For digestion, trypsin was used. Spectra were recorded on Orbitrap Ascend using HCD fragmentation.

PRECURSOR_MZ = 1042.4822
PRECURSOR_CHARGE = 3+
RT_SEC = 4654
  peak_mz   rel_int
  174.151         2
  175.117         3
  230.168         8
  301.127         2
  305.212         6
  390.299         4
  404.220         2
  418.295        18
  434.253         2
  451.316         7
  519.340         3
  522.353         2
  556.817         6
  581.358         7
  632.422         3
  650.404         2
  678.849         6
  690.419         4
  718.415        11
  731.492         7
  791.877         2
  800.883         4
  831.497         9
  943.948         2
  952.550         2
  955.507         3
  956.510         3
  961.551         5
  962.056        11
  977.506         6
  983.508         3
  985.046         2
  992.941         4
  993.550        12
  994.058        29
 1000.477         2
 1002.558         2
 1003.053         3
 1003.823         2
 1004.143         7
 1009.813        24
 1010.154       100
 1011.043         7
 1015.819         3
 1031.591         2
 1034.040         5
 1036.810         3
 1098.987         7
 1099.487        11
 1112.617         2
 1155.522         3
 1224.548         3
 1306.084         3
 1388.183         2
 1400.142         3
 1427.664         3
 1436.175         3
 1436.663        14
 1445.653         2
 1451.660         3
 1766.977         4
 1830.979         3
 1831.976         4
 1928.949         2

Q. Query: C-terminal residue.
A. Arginine, R.

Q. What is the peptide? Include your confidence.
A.
* (tmtpro)-IYHLPDAES(ph)DEDEDFK(tmtpro)EQTR (prob. 0.99)

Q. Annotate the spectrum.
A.
175.12 → y1
305.21 → cleaved tag
390.30 → a1
404.22 → y3
418.30 → b1
556.82 → y6^2+
581.36 → b2
678.85 → y8^2+
690.42 → a3
718.42 → b3
791.88 → y10-18^2+
800.88 → y10^2+
831.50 → b4
992.94 → y14-98^2+
1009.81 → parent-98^3+
1036.81 → parent-17^3+
1098.99 → y16-98^2+
1099.49 → y16-98^2+ 13C
1112.62 → y6
1155.52 → y17-98^2+

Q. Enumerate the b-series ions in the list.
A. b1, b2, b3 and b4.